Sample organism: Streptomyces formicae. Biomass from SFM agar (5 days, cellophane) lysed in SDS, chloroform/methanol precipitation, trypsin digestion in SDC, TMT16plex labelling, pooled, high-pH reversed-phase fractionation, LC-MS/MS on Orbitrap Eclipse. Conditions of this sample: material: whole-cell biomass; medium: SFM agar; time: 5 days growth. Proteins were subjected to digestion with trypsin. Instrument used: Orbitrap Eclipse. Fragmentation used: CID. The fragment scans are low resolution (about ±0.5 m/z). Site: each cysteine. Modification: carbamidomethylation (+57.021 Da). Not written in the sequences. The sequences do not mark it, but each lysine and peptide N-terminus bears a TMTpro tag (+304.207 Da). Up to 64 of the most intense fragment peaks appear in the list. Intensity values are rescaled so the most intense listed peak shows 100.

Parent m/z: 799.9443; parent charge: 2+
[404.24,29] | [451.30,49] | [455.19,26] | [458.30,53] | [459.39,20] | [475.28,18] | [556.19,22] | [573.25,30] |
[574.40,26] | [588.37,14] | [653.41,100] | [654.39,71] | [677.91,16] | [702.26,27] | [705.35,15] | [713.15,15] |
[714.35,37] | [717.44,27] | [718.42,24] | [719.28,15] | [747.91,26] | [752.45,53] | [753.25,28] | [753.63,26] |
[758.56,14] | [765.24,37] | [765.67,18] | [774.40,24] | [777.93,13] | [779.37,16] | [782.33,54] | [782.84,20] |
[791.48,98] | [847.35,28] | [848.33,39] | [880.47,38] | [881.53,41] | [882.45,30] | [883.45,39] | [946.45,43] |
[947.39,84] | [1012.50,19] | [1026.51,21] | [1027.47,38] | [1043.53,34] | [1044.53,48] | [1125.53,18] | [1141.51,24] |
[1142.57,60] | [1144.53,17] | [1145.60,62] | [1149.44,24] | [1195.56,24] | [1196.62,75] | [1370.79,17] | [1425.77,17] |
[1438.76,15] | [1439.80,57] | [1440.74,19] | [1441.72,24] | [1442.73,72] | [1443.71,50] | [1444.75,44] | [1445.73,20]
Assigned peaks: 458.30 -> y4, 882.45 -> y8, 573.25 -> y5, 404.24 -> b1, 717.44 -> b4, 774.40 -> b5, 1195.56 -> y11, 1141.51 -> b8, 1026.51 -> b7, 459.39 -> y4 isotope, 475.28 -> b2, 588.37 -> b3
Top candidate: VALEGHDDVLAR (strong, 90%)
Modified residues: only the fixed ones | Elemental formula: C63[13C]7H116N18[15N]2O22 | Calculated monoisotopic mass: 1597.8749 Da | Precursor error: -0.5 ppm | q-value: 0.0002 | Taxon: Streptomyces formicae